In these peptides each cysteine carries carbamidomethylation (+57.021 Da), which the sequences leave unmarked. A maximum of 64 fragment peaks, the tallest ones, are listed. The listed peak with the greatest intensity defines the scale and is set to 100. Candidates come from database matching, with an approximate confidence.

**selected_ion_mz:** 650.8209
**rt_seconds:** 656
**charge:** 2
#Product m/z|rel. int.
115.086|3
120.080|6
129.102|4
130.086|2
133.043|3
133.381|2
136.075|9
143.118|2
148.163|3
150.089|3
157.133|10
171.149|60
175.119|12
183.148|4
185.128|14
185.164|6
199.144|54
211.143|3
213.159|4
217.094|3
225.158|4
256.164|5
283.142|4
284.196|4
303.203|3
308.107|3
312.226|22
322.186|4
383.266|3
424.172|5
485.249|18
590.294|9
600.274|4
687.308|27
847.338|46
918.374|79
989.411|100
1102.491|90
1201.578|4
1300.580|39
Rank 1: VVLAACSDYFR (99%)
PTMs: only the fixed ones | Elemental formula: C58H89N15O17S | Calculated monoisotopic mass: 1299.6282 Da | Error: -0.7 ppm | Matched intensity: 86% | Bond coverage: 9 of 10 | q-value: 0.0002 | Neutral mass: 1299.627 Da | Order taken from the database: none
What each peak is: 989.411: y8, 1102.491: y9, 918.374: y7, 171.149: a2, 199.144: b2, 847.338: y6, 687.308: y5, 312.226: b3, 485.249: y3, 185.128: int(LA), 175.119: y1, 157.133: int(LA-CO), 136.075: imm Y, 120.080: imm F, 185.164: int(VL-CO), 256.164: int(LAA), 424.172: y6^2+, 600.274: y4, 284.196: int(VLA), 213.159: int(VL), 322.186: y2, 133.043: imm C(cam), 383.266: b4

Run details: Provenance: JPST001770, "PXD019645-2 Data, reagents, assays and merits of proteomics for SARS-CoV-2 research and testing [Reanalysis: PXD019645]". Proteins were proteolysed with trypsin. The data come from Orbitrap Fusion Lumos.